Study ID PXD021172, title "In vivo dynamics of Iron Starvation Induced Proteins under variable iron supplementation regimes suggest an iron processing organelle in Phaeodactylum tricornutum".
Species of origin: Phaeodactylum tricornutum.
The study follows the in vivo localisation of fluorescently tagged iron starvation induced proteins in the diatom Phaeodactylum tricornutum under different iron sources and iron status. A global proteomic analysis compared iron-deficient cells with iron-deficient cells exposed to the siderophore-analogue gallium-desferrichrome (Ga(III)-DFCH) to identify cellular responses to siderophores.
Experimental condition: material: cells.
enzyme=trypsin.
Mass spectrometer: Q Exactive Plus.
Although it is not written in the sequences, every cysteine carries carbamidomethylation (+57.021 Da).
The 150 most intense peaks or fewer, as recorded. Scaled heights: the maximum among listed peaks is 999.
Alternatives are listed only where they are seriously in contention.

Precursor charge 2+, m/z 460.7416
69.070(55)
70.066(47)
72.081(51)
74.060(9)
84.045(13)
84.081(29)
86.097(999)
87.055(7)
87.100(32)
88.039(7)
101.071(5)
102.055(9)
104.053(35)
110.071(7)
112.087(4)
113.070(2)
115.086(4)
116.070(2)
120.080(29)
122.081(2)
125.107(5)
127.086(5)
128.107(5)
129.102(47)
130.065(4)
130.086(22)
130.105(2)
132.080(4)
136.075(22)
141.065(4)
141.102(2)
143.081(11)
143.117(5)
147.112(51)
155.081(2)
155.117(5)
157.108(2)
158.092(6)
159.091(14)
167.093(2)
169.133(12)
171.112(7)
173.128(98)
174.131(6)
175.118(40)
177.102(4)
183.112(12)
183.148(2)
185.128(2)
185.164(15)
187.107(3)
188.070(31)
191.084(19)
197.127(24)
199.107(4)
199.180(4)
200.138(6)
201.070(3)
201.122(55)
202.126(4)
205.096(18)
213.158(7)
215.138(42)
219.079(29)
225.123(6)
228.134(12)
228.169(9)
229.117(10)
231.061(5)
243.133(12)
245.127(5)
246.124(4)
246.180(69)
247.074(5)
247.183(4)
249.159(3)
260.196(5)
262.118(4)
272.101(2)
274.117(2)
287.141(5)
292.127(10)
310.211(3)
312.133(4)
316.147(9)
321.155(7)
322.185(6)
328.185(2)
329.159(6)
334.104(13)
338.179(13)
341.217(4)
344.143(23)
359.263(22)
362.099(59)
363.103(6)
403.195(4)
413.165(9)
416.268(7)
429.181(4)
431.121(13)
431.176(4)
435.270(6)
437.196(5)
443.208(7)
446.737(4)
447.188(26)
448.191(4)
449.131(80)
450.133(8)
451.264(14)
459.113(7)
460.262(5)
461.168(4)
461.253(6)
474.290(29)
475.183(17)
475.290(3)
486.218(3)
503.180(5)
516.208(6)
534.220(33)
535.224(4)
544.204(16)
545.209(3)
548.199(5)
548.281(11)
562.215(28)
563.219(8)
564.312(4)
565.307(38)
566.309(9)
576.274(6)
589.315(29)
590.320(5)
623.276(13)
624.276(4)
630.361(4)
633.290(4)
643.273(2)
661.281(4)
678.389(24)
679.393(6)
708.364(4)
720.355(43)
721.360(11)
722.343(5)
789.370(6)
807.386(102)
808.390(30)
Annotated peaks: y1 (147.112) | y2 (246.180) | y3 (359.263) | y4 (474.290) | y5 (589.315) | y6 (720.355) | y7 (807.386) | b2 (201.122) | b4 (447.188) | b5 (562.215) | y1-H2O (129.102) | y1-NH3 (130.086) | y2-H2O (228.169) | y7-H2O (789.370) | b2-H2O (183.112) | b4-H2O (429.181) | b5-H2O (544.204) | a2 (173.128) | a5 (534.220) | int IV-CO (185.164) | int SM-CO (191.084) | int SM-H2O (201.070) | int IV (213.158) | int SM (219.079) | int DI (229.117) | int DD (231.061) | int MD (247.074) | int DIV (328.185) | int SMD (334.104) | int DDI (344.143) | int MDD (362.099) | int DDIV (443.208) | int SMDD (449.131) | int MDDI (475.183) | immonium V (72.081) | immonium K-NH3 (84.081) | immonium L/I (86.097) | immonium D (88.039) | immonium M (104.053) | immonium L/I M+1 (87.100) | y1-H2O M+1 (130.105) | a2 M+1 (174.131) | b2 M+1 (202.126) | y2 M+1 (247.183) | int MDD M+1 (363.103) | b4 M+1 (448.191) | int SMDD M+1 (450.133) | y4 M+1 (475.290) | a5 M+1 (535.224) | b5-H2O M+1 (545.209) | b5 M+1 (563.219) | y5 M+1 (590.320) | y6 M+1 (721.360) | y7 M+1 (808.390)
Plausible peptides:
- ISMDDIVK [secure, 99%]
Modified residues: none
Explained intensity: 72%
Backbone bonds with an ion: 7 of 7
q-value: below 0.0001
Protein's organism: Phaeodactylum tricornutum
Order taken from the database: none